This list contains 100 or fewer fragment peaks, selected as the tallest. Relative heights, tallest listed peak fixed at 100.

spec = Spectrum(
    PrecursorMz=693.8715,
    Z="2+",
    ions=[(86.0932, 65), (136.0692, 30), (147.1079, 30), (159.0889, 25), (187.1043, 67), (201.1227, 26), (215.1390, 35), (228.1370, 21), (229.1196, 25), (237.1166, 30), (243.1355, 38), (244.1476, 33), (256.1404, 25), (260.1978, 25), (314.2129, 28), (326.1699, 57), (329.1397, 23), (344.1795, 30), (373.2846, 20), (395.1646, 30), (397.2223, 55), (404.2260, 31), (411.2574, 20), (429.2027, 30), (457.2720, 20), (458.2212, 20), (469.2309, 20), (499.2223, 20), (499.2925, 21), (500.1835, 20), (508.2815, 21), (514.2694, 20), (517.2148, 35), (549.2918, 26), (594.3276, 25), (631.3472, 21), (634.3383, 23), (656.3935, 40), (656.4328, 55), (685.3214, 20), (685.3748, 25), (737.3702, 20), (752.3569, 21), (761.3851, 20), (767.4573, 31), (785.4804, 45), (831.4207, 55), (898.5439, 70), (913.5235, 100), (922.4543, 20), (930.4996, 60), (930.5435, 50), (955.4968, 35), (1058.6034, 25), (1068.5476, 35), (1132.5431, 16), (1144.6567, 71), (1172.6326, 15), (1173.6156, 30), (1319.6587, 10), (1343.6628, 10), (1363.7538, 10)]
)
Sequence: LETLVAEVQAWK - 90%
Mods: none; Monoisotopic mass: 1385.7555 Da; Precursor error: -19.5 ppm; Bonds covered: 6 of 11; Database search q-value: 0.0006; From protein: Lysine-specific demethylase 5B (KDM5B, Q9UGL1); Location: 1059-1070; Species: Homo sapiens
Matched peaks: 404.2260 (y_3), 631.3472 (y_5), 831.4207 (y_7), 930.4996 (y_8), 1144.6567 (y_10), 243.1355 (b_2), 344.1795 (b_3), 457.2720 (b_4), 326.1699 (b_3-H2O), 215.1390 (a_2), 685.3748 (precursor-NH3^2+), 86.0932 (immonium L/I), 159.0889 (immonium W)

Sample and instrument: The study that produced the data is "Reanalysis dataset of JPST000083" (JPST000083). Species of origin: Homo sapiens. Sample conditions: strain: 414C2 induced pluripotent stem cell line; material: cells. Digestion: trypsin. Mass spectrometer: TripleTOF 5600.